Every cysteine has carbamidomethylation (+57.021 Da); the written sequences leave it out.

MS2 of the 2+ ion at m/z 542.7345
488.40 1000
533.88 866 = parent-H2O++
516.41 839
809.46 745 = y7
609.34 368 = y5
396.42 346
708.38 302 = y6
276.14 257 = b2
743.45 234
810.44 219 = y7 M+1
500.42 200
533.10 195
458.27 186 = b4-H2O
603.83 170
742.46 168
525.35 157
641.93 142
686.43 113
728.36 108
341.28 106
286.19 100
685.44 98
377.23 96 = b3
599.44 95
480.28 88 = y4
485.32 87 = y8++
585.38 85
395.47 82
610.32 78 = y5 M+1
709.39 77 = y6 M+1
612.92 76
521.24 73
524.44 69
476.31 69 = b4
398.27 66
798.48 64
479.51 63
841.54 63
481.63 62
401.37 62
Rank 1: DCTVEDAFK - 99%
Mods: only the fixed ones | Calculated monoisotopic mass: 1083.4543 Da | Precursor mass error: +0.2 ppm | Matched intensity: 42% | Neutral mass: 1083.454 Da

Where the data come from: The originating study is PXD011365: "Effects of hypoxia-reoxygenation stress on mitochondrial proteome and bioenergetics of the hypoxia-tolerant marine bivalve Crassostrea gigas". Sample species: Magallana gigas. Digestion protease: trypsin. Expect fragment mass errors of up to 0.5 m/z.